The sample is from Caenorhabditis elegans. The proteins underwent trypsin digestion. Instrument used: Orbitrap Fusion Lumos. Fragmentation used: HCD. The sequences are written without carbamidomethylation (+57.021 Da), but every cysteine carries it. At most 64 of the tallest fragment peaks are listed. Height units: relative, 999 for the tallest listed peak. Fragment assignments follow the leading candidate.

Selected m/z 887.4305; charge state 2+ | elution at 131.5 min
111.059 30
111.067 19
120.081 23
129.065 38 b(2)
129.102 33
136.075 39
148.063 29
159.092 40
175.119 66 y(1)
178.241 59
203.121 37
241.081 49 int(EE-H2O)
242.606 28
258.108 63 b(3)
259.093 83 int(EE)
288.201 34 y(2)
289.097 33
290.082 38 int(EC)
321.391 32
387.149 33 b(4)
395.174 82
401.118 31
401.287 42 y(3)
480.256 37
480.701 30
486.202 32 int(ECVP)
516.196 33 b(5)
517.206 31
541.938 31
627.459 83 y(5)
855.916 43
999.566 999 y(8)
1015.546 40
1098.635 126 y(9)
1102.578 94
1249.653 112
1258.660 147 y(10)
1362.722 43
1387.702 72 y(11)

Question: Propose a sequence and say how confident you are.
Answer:
* GAEEECVPCDLLLLR (0.99)